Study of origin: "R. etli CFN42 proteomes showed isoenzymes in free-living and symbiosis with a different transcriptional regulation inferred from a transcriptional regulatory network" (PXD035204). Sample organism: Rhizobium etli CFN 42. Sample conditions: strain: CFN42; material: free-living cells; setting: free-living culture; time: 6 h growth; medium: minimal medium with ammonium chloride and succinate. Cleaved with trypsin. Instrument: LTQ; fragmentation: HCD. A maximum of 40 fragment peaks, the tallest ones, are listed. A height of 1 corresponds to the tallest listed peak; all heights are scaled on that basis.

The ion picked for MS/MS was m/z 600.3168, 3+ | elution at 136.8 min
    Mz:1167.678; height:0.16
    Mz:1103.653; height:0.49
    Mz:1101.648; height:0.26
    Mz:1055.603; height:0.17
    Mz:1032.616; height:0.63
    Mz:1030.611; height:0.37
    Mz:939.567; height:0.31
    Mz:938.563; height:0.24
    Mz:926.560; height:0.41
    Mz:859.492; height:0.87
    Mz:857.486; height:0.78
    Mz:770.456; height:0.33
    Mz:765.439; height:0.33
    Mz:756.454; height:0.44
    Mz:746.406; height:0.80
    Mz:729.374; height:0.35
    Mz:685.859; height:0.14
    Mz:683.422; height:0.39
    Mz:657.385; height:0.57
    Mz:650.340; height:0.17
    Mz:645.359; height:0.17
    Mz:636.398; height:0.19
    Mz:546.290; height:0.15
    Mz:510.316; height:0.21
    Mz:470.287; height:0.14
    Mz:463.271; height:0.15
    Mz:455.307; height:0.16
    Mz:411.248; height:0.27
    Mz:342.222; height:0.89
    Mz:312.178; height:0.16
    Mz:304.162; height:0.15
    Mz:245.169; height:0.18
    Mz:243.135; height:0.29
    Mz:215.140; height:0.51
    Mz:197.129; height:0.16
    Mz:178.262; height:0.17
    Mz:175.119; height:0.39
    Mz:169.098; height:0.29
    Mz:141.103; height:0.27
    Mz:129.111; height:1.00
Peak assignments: y1 (175.119) | a2 (215.140) | b2 (243.135) | y2 (312.178) | y3 (411.248) | y4 (510.316) | y11^2 (650.340) | y5 (657.385) | y12^2 (685.859) | y13^2 (729.374) | y6 (756.454) | y8 (926.560) | y9 (1055.603)
ID: ELVSADEEGLVFVVHR [99%]
Mods: none; Chemical formula: C80H127N21O26; Bond coverage: 12 of 15; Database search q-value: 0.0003; Protein: Probable 4-hydroxybenzoyl-CoA thioesterase protein (RHE_CH03467, Q2K4L3); Position in protein: 60-75; Protein's organism: Rhizobium etli; Neutral mass: 1797.929 Da